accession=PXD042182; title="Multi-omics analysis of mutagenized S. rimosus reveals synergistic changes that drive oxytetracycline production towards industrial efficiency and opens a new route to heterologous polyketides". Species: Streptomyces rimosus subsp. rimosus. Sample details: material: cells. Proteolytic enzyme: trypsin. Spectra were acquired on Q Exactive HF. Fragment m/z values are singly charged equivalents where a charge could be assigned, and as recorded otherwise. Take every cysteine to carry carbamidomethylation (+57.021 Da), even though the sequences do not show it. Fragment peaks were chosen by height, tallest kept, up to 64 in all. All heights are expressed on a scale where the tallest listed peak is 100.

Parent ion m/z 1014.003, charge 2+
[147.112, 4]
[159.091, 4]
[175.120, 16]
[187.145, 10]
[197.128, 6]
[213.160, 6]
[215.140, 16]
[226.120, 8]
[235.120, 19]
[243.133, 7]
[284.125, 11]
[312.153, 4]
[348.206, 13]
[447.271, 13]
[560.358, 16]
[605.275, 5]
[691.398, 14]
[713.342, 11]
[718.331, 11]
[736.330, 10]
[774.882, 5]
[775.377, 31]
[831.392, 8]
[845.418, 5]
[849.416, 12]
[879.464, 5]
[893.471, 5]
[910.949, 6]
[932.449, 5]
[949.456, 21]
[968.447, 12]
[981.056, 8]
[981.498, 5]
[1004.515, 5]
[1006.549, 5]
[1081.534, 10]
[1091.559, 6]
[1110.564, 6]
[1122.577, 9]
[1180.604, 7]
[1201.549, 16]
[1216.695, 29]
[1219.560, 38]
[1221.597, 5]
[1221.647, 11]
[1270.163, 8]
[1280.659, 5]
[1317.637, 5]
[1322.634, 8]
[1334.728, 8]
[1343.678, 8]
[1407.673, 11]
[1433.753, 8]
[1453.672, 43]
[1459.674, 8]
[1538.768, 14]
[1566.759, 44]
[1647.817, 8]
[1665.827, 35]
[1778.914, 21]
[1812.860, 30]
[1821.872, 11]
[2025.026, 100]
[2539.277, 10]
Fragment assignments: 147.112 (y1), 831.392 (y7), 968.447 (y8), 1081.534 (y9), 1180.604 (y10), 1343.678 (y11), 1812.860 (y15), 215.140 (b2), 849.416 (y14-H2O++), 197.128 (b2-H2O), 187.145 (a2), 159.091 (Imm-W)
Peptide call: TLPGEWYVIHTYAGYEK - fairly confident
Modifications: none | Elemental formula: C97H135N21O27 | Calculated mass: 2025.9836 Da | Intensity explained: 15% | Backbone bonds with an ion: 7 of 16 | Organism: Streptomyces rimosus | Neutral mass: 2025.991 Da | Order taken from the database: T1-L2, P3-W6, T11-E16